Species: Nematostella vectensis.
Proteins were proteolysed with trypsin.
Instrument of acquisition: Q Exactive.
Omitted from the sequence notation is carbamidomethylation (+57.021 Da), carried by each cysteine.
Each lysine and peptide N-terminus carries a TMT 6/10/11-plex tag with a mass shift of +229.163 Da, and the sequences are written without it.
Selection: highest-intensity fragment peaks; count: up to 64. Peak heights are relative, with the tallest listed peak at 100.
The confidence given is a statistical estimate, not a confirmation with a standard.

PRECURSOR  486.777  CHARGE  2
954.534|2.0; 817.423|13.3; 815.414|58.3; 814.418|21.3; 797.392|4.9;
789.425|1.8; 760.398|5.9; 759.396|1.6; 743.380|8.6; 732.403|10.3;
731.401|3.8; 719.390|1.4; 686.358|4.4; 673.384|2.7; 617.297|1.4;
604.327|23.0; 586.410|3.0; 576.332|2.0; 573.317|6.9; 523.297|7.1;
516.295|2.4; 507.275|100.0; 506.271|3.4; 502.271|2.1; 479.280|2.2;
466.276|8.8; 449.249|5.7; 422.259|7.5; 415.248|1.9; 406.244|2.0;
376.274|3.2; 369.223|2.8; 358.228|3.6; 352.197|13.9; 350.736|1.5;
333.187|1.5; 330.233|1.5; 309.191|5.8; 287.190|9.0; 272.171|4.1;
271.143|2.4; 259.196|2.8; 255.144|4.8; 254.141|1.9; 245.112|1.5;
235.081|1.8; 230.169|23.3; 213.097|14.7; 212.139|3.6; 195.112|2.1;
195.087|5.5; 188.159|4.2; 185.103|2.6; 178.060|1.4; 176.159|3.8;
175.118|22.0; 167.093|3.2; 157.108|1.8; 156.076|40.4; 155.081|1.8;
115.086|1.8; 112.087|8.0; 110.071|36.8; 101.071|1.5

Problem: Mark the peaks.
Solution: 112.087 (imm R-NH3); 157.108 (y1-H2O); 175.118 (y1); 230.169 (whole tag); 255.144 (y2-NH3); 259.196 (a1); 272.171 (y2); 287.190 (b1); 352.197 (y3-NH3); 369.223 (y3); 422.259 (a2); 449.249 (y4-NH3); 466.276 (y4); 479.280 (a3); 506.271 (y5-NH3); 507.275 (b3); 523.297 (y5); 576.332 (a4); 604.327 (b4); 686.358 (y6)

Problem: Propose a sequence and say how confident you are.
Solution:
* GYGPPPR	99%

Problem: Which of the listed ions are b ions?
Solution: b1, b3 and b4.

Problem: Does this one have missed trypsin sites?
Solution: No missed sites.

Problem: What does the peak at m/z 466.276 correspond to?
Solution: Peak m/z 466.276 -> y4: the last 4 residues (PPPR), charge 1+.